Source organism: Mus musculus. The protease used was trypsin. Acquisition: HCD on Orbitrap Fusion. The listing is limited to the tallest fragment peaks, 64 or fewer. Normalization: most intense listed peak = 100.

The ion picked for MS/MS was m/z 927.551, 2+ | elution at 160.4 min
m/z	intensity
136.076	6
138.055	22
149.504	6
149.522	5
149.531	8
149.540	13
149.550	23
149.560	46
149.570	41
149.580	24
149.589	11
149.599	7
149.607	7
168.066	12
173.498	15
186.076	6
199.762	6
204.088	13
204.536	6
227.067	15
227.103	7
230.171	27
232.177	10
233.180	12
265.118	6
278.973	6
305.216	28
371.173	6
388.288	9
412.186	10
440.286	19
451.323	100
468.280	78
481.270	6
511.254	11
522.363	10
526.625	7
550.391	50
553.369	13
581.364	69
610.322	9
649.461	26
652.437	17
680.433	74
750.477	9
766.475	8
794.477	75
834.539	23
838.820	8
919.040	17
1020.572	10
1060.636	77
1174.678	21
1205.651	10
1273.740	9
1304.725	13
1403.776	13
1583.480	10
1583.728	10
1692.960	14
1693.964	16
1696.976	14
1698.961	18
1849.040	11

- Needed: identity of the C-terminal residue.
  Lysine (K)

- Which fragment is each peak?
  451.323 is y1; 550.391 is y2; 649.461 is y3; 834.539 is y5; 1060.636 is y7; 1174.678 is y8; 1273.740 is y9; 468.280 is b1; 581.364 is b2; 680.433 is b3; 794.477 is b4; 1020.572 is b6; 1205.651 is b8; 1304.725 is b9; 440.286 is a1; 553.369 is a2; 652.437 is a3; 919.040 is precursor-17^2+; 227.103 is internal PE; 412.186 is internal PEGQ; 511.254 is internal PEGQV; 610.322 is internal PEGQVV; 136.076 is imm Y; 305.216 is whole tag

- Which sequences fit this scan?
  [TMTpro]-YLVNPEGQVVK[TMTpro] (confidence 0.99)

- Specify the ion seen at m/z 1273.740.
  Assignment for m/z 1273.740: y9, i.e. the last 9 residues (VNPEGQVVK), charge 1+.

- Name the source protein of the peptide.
  Probable glutathione peroxidase 8 (Gpx8, Q9D7B7), residues 169 to 179.

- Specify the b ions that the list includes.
  b1, b2, b3, b4, b6, b8 and b9.